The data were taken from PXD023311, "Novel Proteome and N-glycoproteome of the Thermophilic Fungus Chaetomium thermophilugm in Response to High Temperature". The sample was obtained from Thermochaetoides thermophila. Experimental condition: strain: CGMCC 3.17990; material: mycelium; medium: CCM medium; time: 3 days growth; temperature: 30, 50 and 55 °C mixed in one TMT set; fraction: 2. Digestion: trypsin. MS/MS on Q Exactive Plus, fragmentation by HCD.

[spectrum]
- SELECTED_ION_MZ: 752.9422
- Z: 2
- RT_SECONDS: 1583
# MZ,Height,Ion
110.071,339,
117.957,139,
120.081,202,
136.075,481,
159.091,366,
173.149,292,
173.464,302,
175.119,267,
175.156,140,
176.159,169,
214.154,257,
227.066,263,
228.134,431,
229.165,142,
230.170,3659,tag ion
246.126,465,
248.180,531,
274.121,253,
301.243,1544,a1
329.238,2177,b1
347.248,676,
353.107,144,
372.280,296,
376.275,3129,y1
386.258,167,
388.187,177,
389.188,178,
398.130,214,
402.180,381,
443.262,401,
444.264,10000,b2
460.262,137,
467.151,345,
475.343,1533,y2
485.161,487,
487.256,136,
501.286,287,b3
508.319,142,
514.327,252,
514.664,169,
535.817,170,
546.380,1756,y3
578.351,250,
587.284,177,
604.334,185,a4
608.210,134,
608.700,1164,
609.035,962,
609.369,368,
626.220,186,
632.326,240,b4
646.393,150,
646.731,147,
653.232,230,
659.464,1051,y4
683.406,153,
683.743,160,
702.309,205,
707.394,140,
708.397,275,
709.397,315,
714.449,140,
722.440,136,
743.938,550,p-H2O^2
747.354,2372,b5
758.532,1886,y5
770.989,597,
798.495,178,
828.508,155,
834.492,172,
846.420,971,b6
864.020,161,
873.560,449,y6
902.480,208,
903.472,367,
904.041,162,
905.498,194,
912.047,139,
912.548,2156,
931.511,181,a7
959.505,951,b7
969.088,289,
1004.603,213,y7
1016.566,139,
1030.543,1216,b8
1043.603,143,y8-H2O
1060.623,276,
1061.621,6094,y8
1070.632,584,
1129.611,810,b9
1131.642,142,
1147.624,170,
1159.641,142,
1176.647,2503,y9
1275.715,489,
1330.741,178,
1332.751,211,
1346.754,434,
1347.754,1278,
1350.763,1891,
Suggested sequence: [TMT6plex]-VN[Deamidated]GMDVLAVK[TMT6plex], probability 0.99
Calculated monoisotopic mass: 1503.8736 Da
Precursor mass error: -2.5 ppm
Intensity explained: 63%
From protein: Pyruvate dehydrogenase E1 component subunit alpha, mitochondrial (CTHT_0069820, G0SHF3)
Location: 273-282
Protein's organism: Chaetomium thermophilum
Neutral mass: 1503.870 Da
Stretches of unproven order: none